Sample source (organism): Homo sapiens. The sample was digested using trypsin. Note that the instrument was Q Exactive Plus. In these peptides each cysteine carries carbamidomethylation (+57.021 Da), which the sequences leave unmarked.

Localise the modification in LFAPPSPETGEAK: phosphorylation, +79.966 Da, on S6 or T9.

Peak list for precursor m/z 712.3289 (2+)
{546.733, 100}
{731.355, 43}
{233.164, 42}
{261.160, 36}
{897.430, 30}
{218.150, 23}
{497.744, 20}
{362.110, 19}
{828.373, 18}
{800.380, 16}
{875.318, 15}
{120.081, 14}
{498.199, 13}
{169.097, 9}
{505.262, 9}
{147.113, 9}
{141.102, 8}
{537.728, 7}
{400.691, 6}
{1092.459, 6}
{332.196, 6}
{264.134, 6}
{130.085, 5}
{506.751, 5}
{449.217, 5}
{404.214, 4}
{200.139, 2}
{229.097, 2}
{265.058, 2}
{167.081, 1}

The modification is located at S6, i.e. LFAPPS(+79.97)PETGEAK. S6 fits y5 at 505.262 and y7 at 731.355; the alternative, T9, fails to.

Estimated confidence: 99%
Labelled peaks:
m/z 120.081: Imm-F
m/z 130.085: y1-NH3
m/z 141.102: internal AP-CO
m/z 147.113: y1
m/z 169.097: internal AP
m/z 200.139: y2-H2O
m/z 218.150: y2
m/z 233.164: a2
m/z 261.160: b2
m/z 265.058: internal PS(+79.97)
m/z 332.196: b3
m/z 362.110: internal PPS(+79.97)
m/z 400.691: y8-H3PO4²⁺
m/z 404.214: y4
m/z 449.217: y9-H3PO4²⁺
m/z 497.744: y10-H3PO4²⁺
m/z 505.262: y5
m/z 537.728: y10-H2O²⁺
m/z 546.733: y10²⁺
m/z 731.355: y7
m/z 800.380: y8-H3PO4
m/z 897.430: y9-H3PO4
m/z 1092.459: y10